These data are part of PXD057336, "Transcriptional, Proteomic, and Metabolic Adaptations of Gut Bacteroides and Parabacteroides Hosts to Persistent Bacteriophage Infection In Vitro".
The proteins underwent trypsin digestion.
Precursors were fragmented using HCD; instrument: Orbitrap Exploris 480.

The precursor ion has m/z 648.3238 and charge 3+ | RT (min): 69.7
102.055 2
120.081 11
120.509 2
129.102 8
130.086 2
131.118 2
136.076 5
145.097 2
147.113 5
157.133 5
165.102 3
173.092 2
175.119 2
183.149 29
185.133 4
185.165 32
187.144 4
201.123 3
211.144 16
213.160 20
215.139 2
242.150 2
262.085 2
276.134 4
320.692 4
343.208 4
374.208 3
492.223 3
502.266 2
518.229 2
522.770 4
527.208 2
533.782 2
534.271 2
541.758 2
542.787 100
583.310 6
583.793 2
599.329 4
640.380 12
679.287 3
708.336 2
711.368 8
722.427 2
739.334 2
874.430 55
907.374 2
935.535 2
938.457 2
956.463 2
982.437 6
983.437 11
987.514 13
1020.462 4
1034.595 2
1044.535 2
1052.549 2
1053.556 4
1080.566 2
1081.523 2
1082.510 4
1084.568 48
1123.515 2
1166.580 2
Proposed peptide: ALESGATFPADNEPSIPAR, probability 0.90
Elemental formula: C84H131N23O30 | Error: +3.3 ppm | Intensity explained: 19% | Measured neutral mass: 1941.950 Da
Ions assigned: y1 175.12 | y3 343.21 | y6 640.38 | y6++ 320.69 | y11 1166.58 | y11++ 583.79 | b9 874.43 | a2 157.13 | imm(E) 102.06 | imm(F) 120.08
Probably mixed in: VLPIYQSTTFK (2+, m/z 648.86): y1 147.11 | b2 213.16 | y5 583.31 | y6 711.37 | y8 987.51 | y9 1084.57